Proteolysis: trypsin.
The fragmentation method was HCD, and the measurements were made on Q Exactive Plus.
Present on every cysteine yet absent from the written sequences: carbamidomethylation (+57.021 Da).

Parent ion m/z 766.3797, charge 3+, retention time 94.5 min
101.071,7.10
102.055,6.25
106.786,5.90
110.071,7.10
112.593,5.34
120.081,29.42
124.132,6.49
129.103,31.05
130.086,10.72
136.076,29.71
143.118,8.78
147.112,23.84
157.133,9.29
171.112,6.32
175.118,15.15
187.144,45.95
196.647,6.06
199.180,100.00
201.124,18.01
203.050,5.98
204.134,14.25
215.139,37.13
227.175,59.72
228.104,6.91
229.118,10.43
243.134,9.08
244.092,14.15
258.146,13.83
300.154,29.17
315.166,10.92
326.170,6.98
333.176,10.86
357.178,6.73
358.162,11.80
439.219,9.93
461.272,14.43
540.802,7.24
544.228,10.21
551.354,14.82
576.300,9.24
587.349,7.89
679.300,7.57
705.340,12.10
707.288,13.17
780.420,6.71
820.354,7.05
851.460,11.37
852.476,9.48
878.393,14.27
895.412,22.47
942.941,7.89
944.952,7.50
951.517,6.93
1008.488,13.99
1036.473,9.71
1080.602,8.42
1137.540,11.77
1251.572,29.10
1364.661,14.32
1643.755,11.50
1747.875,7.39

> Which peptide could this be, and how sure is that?
ILADLEDYLNELW[Trp->Kynurenin]EDKEGK (fairly high, 90%)

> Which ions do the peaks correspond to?
Imm-E	102.055
y1-H2O	129.103
y1-NH3	130.086
Imm-Y	136.076
y1	147.112
a2	199.180
int(DL-CO)	201.124
y2	204.134
int(LE-CO)	215.139
b2	227.175
int(DL)	229.118
int(LE)	243.134
int(NE)	244.092
int(KE)	258.146
int(LAD)	300.154
y3-H2O	315.166
y3	333.176
int(LNE)	357.178
int(DLE)	358.162
y4	461.272
y5	576.300
y6	705.340
y7-NH3	878.393
y7	895.412
y15²⁺	942.941
y8	1008.488
y9	1137.540
y10	1251.572
y11	1364.661

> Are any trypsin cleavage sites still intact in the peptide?
The sequence shows 1: after K16.